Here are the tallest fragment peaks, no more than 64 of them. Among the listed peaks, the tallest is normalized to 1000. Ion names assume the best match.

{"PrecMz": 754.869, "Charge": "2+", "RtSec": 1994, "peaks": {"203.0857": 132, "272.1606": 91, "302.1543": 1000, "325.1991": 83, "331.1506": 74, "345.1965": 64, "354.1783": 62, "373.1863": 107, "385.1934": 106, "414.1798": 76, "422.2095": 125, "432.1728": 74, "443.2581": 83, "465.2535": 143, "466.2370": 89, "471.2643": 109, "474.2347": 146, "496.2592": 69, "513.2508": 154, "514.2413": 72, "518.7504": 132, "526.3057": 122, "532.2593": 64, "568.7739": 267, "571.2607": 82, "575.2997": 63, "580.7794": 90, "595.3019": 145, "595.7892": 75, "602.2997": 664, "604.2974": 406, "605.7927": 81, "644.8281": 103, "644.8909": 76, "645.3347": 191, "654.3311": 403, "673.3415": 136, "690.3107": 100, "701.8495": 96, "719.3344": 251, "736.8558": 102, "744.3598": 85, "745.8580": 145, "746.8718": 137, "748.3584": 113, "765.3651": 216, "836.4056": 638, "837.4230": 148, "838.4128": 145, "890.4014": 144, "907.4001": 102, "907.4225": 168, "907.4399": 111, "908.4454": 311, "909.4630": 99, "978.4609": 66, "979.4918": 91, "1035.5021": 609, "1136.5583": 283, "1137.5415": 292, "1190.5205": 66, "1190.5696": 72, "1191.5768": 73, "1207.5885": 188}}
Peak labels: 465.25: y4; 765.37: y6; 836.41: y7; 978.46: y9; 1035.50: y10; 1136.56: y11; 568.77: y11^2+; 1207.59: y12; 604.30: y12^2+; 203.09: b2; 302.15: b3; 373.19: b4; 474.23: b5; 602.30: b7; 673.34: b8; 744.36: b9; 907.44: b10; 1191.58: b12; 890.40: y8-17; 1190.57: y12-17; 595.30: y12-18^2+; 595.79: y12-17^2+; 644.83: y13-18^2+; 513.25: b6-18; 345.20: a4; 745.86: prec-18^2+; 272.16: internal-VAT
Match: AMVATGAAAYHFGNK
Match confidence: confident
Close rivals: -
Modified residues: none; Formula: C67H101N19O19S; Explained intensity: 58%; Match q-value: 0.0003; Observed mass: 1507.723 Da; Order not fixed by the main ion series: A1-M2, G13-K15

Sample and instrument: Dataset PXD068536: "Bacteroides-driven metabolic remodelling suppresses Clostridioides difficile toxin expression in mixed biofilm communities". The biological source of the sample is Phocaeicola dorei CL02T00C15. Proteins were digested with trypsin. Instrument | timsTOF Pro.